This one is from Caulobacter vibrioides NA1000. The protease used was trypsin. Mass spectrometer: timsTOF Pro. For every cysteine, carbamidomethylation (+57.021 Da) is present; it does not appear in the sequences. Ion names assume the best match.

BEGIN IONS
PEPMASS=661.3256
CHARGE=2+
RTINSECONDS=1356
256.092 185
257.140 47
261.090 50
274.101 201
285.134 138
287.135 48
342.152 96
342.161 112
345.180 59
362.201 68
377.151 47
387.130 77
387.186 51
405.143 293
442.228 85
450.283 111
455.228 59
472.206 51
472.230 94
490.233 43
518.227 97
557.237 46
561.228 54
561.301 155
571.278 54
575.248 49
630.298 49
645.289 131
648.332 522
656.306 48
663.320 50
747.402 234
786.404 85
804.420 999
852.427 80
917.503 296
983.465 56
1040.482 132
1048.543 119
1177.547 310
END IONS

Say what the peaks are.
804.42 [y8] | 648.33 [y6] | 917.50 [y9] | 405.14 [b4] | 747.40 [y7] | 274.10 [b3] | 256.09 [b3-H2O] | 561.30 [y5] | 1048.54 [y10] | 518.23 [b5] | 786.40 [y8-H2O] | 387.13 [b4-H2O] | 362.20 [y3] | 345.18 [y3-NH3] | 261.09 [internal EM] | 575.25 [b6] | 656.31 [b7-H2O] | 287.14 [internal SAQ] | 377.15 [a4] | 557.24 [b6-H2O] | 490.23 [a5]

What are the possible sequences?
GSEMIGVSAQQSK, 99%